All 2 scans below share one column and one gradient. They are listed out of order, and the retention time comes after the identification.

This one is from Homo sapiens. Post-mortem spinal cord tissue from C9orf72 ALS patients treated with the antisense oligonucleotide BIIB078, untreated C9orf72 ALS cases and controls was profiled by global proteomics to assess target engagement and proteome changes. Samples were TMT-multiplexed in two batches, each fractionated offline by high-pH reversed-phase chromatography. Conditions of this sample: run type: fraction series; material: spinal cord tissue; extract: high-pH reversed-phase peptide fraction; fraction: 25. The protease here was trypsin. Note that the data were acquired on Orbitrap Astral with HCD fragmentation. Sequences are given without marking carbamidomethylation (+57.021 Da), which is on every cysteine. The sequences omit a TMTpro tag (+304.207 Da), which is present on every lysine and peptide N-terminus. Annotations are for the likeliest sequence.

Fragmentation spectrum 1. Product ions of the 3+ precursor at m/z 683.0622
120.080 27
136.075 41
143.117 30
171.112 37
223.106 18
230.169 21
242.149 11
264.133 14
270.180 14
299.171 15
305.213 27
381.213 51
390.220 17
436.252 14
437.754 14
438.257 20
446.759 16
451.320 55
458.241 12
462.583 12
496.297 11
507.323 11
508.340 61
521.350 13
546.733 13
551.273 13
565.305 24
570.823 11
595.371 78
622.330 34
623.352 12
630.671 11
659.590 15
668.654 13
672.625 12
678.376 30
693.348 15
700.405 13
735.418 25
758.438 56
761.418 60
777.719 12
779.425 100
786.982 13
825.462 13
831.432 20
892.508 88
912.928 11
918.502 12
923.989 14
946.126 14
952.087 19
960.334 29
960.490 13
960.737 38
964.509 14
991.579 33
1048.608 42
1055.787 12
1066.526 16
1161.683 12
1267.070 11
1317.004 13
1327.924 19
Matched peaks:
  451.32 y_1
  508.34 y_2
  595.37 y_3
  758.44 y_4
  436.25 b_1
  565.31 b_2
  678.38 b_3
  779.43 b_4
  892.51 b_5
  991.58 b_6
  1048.61 b_7
  1161.68 b_8
  761.42 b_4-H2O
  143.12 int GL-CO
  171.11 int GL
  242.15 int LQ
  270.18 int LVG
  299.17 int GLQ
  136.08 Imm-Y
  305.21 cleaved tag
Best hit: MELTLVGLQYSGK
Confidence: 0.99
tR = 12.8 min

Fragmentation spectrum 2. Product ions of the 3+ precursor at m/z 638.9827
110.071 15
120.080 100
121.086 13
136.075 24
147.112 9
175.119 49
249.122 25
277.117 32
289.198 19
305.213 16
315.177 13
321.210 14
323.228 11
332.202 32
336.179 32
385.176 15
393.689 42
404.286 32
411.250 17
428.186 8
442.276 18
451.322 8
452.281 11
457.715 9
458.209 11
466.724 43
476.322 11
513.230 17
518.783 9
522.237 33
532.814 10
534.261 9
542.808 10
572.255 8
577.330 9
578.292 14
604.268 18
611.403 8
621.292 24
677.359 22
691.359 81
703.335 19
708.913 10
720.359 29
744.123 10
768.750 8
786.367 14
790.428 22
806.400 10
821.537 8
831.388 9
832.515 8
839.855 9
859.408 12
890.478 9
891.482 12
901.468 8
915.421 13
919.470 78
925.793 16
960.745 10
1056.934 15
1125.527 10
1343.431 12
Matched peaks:
  175.12 y_1
  332.20 y_2
  534.26 y_4
  621.29 y_5
  720.36 y_6
  1125.53 y_9
  404.29 b_1
  691.36 b_4
  790.43 b_5
  919.47 b_6
  315.18 y_2-NH3
  604.27 y_5-NH3
  703.34 y_6-NH3
  831.39 y_7-H2O
  901.47 b_6-H2O
  249.12 int EF-CO
  277.12 int EF
  120.08 Imm-F
  305.21 cleaved tag
Best hit: VGDDVEFEVSSDR[Deamidated]R
Confidence: 0.90
tR = 6.0 min